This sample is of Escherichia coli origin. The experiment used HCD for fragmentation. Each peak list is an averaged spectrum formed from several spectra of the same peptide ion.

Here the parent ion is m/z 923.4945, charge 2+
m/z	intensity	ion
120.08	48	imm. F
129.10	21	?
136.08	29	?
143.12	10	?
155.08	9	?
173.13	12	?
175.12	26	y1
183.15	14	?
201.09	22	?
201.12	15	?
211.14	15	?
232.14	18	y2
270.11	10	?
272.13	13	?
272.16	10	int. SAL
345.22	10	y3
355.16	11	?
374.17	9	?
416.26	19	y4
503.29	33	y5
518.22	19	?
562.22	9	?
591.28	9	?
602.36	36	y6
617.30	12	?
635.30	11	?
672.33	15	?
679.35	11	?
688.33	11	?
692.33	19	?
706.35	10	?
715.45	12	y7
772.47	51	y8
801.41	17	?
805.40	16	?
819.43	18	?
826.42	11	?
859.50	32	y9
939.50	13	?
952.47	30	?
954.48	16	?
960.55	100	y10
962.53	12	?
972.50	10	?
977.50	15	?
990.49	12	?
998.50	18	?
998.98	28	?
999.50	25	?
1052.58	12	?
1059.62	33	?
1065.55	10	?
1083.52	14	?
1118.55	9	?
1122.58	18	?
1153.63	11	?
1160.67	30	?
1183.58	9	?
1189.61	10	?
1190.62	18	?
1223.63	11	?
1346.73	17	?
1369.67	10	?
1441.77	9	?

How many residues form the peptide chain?
A total of 19 residues.

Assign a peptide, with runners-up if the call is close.
- NPFGLGQTATSGIVSALGR [high, 99%]